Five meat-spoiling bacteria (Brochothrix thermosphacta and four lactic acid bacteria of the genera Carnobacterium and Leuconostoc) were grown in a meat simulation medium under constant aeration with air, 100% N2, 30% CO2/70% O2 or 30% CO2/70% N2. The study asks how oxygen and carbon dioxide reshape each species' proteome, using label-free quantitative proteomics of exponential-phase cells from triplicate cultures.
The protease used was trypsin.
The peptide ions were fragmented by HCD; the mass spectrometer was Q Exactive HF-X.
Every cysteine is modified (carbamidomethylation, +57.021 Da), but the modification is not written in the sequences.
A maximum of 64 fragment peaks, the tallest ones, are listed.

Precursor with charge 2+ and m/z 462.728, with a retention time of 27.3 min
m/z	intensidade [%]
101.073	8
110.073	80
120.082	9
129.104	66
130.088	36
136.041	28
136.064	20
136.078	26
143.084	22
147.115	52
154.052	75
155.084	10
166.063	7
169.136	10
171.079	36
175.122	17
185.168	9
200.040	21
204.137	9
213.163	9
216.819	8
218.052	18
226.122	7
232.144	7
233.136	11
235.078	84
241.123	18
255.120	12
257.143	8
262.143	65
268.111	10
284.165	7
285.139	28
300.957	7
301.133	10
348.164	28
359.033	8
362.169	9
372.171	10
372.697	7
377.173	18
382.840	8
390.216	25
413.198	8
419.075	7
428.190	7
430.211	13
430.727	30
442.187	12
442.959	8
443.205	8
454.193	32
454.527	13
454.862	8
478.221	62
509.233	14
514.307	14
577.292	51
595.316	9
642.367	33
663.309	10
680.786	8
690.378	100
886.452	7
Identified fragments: 129.104 is y1-H2O, 130.088 is y1-NH3, 147.115 is y1, 171.079 is b2-CH4SO, 235.078 is b2, 262.143 is y2, 284.165 is b3-CH4SO, 348.164 is b3, 377.173 is y3, 430.727 is precursor-CH4SO 2+, 478.221 is y4, 577.292 is y5, 663.309 is b6, 690.378 is y6
ID: SM[Oxidation]LVTDDK, probability 99%
PTMs: oxidation on M2
Monoisotopic mass: 923.4270 Da
Matched intensity: 46%
Species: Carnobacterium divergens
Measured neutral mass: 923.441 Da
Order not shown by the fragments: S1-M2